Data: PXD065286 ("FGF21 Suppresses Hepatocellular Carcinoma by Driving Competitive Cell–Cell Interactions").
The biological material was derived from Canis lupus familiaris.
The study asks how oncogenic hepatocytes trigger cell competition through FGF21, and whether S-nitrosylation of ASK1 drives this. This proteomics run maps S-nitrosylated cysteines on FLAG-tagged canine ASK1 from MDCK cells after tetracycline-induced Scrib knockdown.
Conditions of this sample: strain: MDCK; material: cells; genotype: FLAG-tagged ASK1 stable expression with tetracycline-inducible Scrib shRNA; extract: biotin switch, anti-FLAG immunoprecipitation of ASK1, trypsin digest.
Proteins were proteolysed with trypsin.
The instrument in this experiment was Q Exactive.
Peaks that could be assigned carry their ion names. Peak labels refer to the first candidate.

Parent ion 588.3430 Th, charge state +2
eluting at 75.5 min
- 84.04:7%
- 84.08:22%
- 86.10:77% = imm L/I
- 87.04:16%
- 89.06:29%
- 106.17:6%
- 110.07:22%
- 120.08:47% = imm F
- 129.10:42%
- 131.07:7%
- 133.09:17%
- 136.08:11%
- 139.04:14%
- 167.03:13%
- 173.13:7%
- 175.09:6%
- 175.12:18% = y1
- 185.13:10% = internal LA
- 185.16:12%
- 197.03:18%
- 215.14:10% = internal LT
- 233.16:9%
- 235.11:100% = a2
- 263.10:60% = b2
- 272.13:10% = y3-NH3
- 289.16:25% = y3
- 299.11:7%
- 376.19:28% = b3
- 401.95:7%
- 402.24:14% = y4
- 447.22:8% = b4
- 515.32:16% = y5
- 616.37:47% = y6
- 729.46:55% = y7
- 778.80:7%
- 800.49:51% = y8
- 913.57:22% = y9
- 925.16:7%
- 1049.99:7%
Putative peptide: DFLALTLLGGR
Confidence: 0.99
Modified residues: none; Chemical formula: C54H90N14O15; Theoretical neutral mass: 1174.6710 Da; Intensity explained: 67%; Bond coverage: 8 of 10; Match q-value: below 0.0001; Observed mass: 1174.671 Da